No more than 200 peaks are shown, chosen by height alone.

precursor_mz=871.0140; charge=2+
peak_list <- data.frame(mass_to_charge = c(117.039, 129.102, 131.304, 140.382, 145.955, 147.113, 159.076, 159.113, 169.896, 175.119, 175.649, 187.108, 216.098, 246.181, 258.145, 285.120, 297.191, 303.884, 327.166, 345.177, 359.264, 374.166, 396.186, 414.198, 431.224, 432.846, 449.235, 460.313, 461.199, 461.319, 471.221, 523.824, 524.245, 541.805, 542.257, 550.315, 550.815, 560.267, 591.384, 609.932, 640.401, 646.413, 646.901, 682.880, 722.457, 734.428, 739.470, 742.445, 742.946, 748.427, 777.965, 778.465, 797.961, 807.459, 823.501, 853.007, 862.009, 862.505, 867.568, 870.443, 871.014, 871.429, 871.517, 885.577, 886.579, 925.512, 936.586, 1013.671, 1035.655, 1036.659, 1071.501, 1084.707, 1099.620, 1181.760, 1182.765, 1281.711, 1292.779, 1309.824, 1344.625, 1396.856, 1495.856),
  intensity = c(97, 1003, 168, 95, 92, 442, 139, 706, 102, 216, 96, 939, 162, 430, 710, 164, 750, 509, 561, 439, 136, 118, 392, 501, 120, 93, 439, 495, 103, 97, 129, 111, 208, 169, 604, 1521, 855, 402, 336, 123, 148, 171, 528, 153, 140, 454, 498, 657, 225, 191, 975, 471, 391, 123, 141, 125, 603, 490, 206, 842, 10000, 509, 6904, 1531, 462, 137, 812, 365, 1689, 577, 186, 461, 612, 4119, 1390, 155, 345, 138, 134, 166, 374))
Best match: SVASSQPAKPTKVTLVK
Estimated confidence: 99%
Alternatives: none in contention
Mods: none | Formula: C77H137N21O24 | Theoretical neutral mass: 1740.0145 Da | Mass error: -0.6 ppm | Share of listed intensity explained: 75% | Bonds covered: 12 of 16 | Protein's organism: Homo sapiens | Observed mass: 1740.013 Da | Residues the ladder does not order: S1-V2, P10-V13
Annotation:
y1: 147.11
y2: 246.18
y3: 359.26
y4: 460.31
y8: 885.58
y9: 1013.67
y10: 1084.71
y11: 1181.76
y11^2+: 591.38
y12: 1309.82
y13: 1396.86
y14^2+: 742.45
y15^2+: 777.97
b2: 187.11
b3: 258.15
b4: 345.18
b6: 560.27
b13: 1281.71
b15: 1495.86
b15^2+: 748.43
b16^2+: 797.96
y1-H2O: 129.10
y8-H2O: 867.57
y12-H2O^2+: 646.41
y12-NH3^2+: 646.90
b4-H2O: 327.17
b5-H2O: 414.20
b6-H2O: 542.26
b14-H2O^2+: 682.88
a2: 159.11
precursor-H2O^2+: 862.01
precursor^2+: 871.01
int(AS): 159.08
int(SQ): 216.10
int(PAK): 297.19
int(ASSQ): 374.17
int(PTKVTL): 640.40
y4 M+1: 461.32
y14^2+ M+1: 742.95
y15^2+ M+1: 778.47
precursor-H2O^2+ M+1: 862.51
precursor^2+ M+1: 871.52
y8 M+1: 886.58
y11 M+1: 1182.77

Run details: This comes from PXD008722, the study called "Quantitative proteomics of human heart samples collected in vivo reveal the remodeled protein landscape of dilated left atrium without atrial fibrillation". Sample: Homo sapiens. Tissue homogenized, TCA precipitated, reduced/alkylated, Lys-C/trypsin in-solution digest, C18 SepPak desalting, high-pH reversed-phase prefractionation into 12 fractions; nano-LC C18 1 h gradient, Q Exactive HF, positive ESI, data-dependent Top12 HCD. Sample conditions: material: right atrium biopsy; clinical group: mitral valve regurgitation; fraction: 7. For digestion, trypsin was used. Tandem mass spectra were obtained by HCD.